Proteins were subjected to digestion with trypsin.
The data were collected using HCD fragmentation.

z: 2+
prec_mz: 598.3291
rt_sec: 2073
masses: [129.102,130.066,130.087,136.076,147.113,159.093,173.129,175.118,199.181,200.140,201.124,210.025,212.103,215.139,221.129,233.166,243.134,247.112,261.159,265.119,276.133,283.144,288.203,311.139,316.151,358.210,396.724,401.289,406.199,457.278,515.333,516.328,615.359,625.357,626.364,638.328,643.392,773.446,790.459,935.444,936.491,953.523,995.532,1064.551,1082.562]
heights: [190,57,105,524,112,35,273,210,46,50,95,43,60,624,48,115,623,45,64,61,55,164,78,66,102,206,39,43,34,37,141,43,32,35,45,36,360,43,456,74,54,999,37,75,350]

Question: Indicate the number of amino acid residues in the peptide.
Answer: Its length is 9 residues.

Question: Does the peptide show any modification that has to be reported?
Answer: Nope.

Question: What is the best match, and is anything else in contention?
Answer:
- IEYFQNLLR [confident]

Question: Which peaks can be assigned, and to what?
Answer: y1 +R (175.118), y2 +L (288.203), y3 +L (401.289), y4 +N (515.333), y5 +Q (643.392), y6 +F (790.459), y7 +Y (953.523), y8 +E (1082.562), b2 +IE (243.134), b3 +Y (406.199), y5-17 (626.364), y7-17 (936.491), y8-18 (1064.551), a2 (215.139), int FQ (276.133), int YF-28 (283.144), int YF (311.139), immonium Y (136.076)

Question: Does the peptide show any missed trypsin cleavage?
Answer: Count: 0.